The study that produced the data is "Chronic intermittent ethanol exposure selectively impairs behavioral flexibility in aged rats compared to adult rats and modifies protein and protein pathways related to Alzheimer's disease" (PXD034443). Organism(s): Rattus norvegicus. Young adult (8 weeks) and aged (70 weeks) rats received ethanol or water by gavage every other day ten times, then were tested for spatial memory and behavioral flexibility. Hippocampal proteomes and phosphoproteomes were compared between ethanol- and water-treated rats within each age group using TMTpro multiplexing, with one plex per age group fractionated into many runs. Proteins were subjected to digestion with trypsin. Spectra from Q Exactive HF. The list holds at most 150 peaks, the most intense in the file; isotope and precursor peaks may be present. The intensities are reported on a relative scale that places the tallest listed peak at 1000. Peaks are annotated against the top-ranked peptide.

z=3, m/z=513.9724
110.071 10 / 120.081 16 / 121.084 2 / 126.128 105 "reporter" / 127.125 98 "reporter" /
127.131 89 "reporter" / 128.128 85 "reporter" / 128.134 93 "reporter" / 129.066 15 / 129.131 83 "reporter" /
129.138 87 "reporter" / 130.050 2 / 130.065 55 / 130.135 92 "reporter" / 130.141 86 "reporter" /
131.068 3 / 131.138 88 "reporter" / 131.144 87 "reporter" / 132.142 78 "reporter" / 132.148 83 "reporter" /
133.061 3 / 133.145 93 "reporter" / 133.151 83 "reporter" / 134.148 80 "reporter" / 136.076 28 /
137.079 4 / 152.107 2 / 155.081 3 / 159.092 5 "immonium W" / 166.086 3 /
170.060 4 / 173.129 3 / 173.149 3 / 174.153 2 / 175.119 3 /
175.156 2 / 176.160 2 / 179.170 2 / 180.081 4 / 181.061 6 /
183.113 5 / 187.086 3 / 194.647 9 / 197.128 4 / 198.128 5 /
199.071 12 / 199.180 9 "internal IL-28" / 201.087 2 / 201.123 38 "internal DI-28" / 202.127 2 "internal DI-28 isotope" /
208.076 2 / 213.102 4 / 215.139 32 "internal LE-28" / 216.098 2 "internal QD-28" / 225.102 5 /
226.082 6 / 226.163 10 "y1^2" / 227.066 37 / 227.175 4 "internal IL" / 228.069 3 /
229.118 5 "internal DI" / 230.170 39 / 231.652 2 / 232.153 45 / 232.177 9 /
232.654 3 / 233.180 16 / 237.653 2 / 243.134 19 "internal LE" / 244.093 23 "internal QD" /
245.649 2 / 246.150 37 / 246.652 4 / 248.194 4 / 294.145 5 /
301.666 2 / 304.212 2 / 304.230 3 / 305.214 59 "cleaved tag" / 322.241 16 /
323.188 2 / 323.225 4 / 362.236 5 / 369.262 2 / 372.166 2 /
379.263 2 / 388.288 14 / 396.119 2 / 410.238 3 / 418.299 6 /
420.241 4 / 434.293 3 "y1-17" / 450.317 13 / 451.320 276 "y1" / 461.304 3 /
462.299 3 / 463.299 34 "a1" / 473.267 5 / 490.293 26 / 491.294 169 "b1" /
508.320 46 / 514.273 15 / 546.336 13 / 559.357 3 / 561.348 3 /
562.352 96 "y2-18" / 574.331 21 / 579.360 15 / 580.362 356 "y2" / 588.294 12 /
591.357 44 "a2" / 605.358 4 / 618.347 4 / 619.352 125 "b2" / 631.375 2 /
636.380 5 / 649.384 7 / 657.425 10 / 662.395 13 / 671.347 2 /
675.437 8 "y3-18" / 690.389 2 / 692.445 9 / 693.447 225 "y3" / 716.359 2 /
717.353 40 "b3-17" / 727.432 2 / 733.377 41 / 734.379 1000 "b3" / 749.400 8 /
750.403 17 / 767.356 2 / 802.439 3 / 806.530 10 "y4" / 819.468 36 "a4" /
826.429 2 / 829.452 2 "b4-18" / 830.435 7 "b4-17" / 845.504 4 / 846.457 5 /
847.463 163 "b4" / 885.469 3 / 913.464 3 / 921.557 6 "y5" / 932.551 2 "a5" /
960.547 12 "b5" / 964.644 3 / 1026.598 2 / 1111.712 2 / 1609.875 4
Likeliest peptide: (tmtpro)-WQDILEK(tmtpro)
Confidence in the match: leaning, 70%
Other candidates: (tmtpro)-WQDIIEK(tmtpro) - doubtful, 30%
These differ only by I and L, which have the same mass.